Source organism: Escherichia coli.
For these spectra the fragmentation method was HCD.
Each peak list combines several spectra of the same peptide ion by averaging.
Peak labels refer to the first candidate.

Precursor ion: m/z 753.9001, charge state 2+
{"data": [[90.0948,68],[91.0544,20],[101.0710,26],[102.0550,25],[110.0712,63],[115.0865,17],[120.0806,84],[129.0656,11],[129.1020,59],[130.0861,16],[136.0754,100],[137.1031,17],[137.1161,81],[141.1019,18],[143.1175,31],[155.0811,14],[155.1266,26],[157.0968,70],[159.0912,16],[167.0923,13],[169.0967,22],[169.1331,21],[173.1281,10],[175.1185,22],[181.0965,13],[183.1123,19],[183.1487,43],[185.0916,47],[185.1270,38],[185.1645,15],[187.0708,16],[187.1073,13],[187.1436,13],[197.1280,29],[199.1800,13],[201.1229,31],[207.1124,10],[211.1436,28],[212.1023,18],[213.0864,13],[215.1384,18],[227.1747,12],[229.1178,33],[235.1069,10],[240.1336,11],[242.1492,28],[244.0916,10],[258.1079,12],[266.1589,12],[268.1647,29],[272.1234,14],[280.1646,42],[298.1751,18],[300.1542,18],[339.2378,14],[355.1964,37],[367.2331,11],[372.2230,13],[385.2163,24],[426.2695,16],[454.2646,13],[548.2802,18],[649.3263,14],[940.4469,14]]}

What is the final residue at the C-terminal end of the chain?
Lysine, written K.

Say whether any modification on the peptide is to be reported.
Yes. The peptide carries the following: a heavy SILAC label on K14.

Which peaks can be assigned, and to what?
136.0754 Y immonium
120.0806 F immonium
137.1161 y1-H2O
157.0968 a2
185.0916 b2
280.1646 b3-H2O
355.1964 b4
268.1647 PLG internal
155.1266 y1
102.0550 E immonium
385.2163 y3
548.2802 y4
298.1751 b3
426.2695 a5
940.4469 y8
649.3263 y5
454.2646 b5
266.1589 y2-H2O
367.2331 PLGV internal

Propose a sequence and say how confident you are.
SPLGVIGSFTYTEK(+8.01)
ID confidence: 0.99

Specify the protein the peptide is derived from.
Outer membrane protein X (ompX, P0A917), residues 58 to 71.

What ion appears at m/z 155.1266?
That's y1 at m/z 155.1266, in other words the last residue (K), charge 1+.